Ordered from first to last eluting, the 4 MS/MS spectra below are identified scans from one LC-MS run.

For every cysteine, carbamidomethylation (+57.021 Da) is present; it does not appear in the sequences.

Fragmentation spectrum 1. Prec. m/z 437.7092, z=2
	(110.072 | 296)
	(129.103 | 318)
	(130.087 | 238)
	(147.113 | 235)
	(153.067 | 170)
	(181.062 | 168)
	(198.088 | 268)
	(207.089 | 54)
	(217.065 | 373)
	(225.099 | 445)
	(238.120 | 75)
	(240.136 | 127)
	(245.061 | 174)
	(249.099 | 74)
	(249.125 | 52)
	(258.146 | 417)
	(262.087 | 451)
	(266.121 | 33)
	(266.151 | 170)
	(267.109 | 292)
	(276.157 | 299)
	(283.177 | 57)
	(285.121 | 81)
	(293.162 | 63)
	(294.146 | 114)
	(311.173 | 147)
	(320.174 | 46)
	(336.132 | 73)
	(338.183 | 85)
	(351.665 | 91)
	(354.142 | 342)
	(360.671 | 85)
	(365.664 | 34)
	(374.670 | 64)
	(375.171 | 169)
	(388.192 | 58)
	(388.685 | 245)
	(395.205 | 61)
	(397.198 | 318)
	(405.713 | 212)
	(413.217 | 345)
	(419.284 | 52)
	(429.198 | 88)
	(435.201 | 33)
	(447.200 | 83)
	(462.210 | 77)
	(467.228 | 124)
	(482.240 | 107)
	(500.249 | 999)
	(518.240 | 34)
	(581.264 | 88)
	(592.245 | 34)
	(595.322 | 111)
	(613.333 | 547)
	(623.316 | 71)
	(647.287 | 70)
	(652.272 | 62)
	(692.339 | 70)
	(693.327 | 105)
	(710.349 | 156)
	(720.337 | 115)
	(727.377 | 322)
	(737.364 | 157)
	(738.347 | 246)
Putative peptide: M[+15.9949]NLSHEK
Probability: 99%
PTMs: oxidation on M1
Precursor error: +2.7 ppm
Peak labels: y4 500.249 | y5 613.333 | b2 262.087 | int SH 225.099 | y2-H2O 258.146 | y3 413.217 | int SHE 354.142 | y6 727.377 | y1-H2O 129.103 | y2 276.157 | immonium H 110.072 | int HE 267.109 | b2-CH4SO 198.088 | y1-NH3 130.087 | y1 147.113 | precursor-CH4SO^2+ 405.713 | b2-NH3 245.061 | b3 375.171 | y6-NH3 710.349 | b3-CH4SO 311.173 | int LSHE 467.228 | y5-H2O 595.322 | y4-H2O 482.240 | precursor-NH3^2+ 429.198 | int LSH 338.183 | int HE-H2O 249.099 | int SHE-H2O 336.132 | y3-H2O 395.205 | int SH-H2O 207.089 | int LSH-H2O 320.174

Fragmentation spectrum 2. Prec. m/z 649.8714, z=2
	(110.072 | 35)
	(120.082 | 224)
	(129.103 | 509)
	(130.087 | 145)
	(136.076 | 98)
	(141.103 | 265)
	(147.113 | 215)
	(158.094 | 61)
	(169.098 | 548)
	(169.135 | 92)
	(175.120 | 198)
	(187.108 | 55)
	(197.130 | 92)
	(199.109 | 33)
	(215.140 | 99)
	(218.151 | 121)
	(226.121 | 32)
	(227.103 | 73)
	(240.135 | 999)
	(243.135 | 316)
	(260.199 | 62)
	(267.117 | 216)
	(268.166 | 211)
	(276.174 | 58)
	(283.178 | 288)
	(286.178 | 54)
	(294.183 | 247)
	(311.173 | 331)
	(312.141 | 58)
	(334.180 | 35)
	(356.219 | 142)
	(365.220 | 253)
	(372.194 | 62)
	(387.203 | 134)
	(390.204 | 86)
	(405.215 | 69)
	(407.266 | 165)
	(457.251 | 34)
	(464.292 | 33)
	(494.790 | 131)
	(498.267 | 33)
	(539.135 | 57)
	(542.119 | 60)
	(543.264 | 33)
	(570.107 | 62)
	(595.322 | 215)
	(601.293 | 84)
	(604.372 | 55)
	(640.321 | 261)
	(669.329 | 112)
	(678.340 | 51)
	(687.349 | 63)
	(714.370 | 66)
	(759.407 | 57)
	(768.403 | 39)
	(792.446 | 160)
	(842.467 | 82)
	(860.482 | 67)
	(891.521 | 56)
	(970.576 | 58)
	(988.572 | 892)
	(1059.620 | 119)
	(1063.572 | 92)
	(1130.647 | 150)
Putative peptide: PAAAPVSTSELKK
Probability: 99%
PTMs: none
Precursor error: +3.1 ppm
Peak labels: b3 240.135 | y9 988.572 | b2 169.098 | y1-H2O 129.103 | b4 311.173 | int EL 243.135 | a4 283.178 | a2 141.103 | y1 147.113 | int APV 268.166 | y7 792.446 | y11 1130.647 | y1-NH3 130.087 | y9^2+ 494.790 | int EL-CO 215.140 | int PV-CO 169.135 | int PV 197.130 | y8 891.521 | int VS 187.108 | y5 604.372

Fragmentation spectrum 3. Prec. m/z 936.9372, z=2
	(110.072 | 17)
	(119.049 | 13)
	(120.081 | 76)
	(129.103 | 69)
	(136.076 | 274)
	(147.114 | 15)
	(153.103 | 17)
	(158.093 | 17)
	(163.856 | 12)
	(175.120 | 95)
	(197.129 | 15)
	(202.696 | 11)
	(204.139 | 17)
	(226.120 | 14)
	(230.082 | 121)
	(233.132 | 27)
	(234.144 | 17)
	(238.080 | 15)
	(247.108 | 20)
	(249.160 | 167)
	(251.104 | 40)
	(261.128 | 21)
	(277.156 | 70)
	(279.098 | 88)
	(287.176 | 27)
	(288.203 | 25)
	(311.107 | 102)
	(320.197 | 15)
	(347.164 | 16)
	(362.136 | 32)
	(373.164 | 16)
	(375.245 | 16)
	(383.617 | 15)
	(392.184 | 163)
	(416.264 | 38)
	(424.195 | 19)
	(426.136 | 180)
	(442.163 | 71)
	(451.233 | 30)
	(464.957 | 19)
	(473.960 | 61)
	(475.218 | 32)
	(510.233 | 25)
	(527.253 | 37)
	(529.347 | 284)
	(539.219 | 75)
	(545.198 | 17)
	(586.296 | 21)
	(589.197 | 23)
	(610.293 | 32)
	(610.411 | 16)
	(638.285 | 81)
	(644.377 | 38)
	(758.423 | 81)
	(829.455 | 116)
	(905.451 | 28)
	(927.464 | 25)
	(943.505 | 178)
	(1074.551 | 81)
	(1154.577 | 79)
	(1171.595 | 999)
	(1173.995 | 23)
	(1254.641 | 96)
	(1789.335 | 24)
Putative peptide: LYDYM[+15.9949]PMNANDLQLR
Probability: 98%
PTMs: oxidation on M5
Precursor error: +2.8 ppm
Peak labels: y10 1171.595 | y4 529.347 | immonium Y 136.076 | int DYM[+15.9949] 426.136 | y8 943.505 | a2 249.160 | b3 392.184 | y7 829.455 | int YM[+15.9949] 311.107 | y11-CH4SO 1254.641 | y1 175.120 | int YD 279.098 | y9 1074.551 | y6 758.423 | b5-CH4SO 638.285 | y10-NH3 1154.577 | int YDY 442.163 | b2 277.156 | int YD-CO 251.104 | y3 416.264 | y5 644.377 | y2 288.203 | int YDYM[+15.9949] 589.197 | y10^2+ 586.296 | y1-NH3 158.093

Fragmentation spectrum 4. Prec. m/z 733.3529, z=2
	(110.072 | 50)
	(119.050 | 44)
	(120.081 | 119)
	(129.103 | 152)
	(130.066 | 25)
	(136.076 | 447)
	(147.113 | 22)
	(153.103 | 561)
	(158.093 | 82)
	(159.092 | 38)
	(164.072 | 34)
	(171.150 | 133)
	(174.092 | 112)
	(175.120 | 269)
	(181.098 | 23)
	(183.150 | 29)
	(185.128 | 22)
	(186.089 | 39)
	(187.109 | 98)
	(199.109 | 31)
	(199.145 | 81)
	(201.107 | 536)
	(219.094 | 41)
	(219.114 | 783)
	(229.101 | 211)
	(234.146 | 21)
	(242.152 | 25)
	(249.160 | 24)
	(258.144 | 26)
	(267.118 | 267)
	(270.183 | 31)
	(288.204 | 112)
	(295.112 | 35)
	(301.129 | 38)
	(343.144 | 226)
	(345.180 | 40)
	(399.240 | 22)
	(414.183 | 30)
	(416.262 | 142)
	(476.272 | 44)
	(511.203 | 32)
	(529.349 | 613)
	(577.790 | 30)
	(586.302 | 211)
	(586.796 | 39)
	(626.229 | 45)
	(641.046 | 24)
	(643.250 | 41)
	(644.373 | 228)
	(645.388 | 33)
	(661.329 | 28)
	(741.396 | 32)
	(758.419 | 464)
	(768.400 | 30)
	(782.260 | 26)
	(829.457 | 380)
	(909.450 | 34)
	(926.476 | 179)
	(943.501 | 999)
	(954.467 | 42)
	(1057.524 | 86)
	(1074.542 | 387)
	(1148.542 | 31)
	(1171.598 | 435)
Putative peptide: YMPMNANDLQLR
Probability: 99%
PTMs: none
Precursor error: +4.0 ppm
Peak labels: y8 943.501 | y4 529.349 | int MP-CO 201.107 | y6 758.419 | immonium Y 136.076 | y10 1171.598 | y9 1074.542 | y7 829.457 | y1 175.120 | a2 267.118 | y5 644.373 | int PMN 343.144 | y10^2+ 586.302 | int MP 229.101 | y8-NH3 926.476 | y3 416.262 | y2 288.204 | y9-NH3 1057.524 | y1-NH3 158.093 | int PMNAND 643.250 | int NA 186.089 | b2 295.112 | y6-NH3 741.396 | int PMNA 414.183 | y10-NH3^2+ 577.790 | int LQ 242.152 | y3-NH3 399.240

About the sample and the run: Organism(s): Homo sapiens. Precursor fragmentation: HCD.